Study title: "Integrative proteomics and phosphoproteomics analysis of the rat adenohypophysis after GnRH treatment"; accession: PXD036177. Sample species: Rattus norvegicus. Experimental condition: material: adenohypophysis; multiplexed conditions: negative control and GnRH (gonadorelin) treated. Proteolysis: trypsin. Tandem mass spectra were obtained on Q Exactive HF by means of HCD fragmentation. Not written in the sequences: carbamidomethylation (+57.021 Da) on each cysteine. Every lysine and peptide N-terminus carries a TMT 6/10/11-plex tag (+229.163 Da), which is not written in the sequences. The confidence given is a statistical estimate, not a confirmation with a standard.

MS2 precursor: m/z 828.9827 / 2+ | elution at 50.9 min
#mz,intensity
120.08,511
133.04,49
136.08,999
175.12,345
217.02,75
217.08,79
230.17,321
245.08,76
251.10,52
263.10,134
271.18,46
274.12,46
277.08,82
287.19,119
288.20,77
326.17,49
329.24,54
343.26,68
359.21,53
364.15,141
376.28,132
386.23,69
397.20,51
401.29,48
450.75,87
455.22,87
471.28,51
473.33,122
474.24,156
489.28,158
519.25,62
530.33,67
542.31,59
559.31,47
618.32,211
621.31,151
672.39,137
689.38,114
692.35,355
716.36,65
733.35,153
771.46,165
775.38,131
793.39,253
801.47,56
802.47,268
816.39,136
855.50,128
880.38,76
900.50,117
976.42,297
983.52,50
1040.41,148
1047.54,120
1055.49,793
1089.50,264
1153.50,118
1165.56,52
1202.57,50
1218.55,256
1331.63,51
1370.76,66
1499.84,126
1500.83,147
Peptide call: GPSAFIPVEEILR, high
Formula: C74[13C]4H126N17[15N]O21
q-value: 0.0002
From protein: RCG31441 (Sesn2, A0A8I5Y865)
Position in protein: 43-55
Measured neutral mass: 1655.951 Da
Assigned peaks: imm. F 120.08; y1 175.12; tag ion 230.17; y2-NH3 271.18; b1 287.19; y2 288.20; y3 401.29; b3 471.28; y4 530.33; b4 542.31; b5 689.38; b6 802.47; y7 855.50; y12 1370.76
Probably mixed in: EDFATFDYILCM[+15.9949]DESNLR [z=3] - b2 474.24; y4 489.28; y5 618.32; b3 621.31; b4 692.35; y6 733.35; b5 793.39; y7 880.38; y8 1040.41; b7 1055.49; y9 1153.50; b8 1218.55; b9 1331.63